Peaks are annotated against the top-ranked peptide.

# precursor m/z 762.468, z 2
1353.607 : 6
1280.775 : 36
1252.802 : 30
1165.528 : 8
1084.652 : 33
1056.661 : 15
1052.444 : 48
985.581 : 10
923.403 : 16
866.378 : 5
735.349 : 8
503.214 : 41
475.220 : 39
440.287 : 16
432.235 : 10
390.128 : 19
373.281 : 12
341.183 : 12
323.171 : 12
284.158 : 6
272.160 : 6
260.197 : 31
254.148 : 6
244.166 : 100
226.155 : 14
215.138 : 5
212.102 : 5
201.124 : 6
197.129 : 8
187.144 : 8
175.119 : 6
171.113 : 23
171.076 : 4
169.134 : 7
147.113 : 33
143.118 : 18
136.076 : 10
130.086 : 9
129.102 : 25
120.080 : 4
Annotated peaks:
- y1 +K, 147.11
- y2 +P, 244.17
- y4 +PV, 440.29
- b9, 985.58
- b10 +V, 1084.65
- b12 +PV, 1280.78
- y1-H2O, 129.10
- y1-NH3, 130.09
- y2-H2O, 226.16
- a10, 1056.66
- F immonium, 120.08
Shortlist:
* LFRLPTVSAVPVPK - highly likely
Modified residues: none; Share of listed intensity explained: 42%; Backbone bonds with an ion: 4 of 13; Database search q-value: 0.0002; Protein: UPF0340 protein YwlG (ywlG, P39157); Residues: 89-102; Measured neutral mass: 1522.921 Da; Order not shown by the fragments: L1-A9, P11-V12

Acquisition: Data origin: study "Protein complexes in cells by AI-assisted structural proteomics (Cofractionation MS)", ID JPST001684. The sample was prepared from Bacillus subtilis subsp. subtilis str. 168. Experimental condition: strain: 168. Proteolytic enzyme: trypsin. The instrument used was Q Exactive.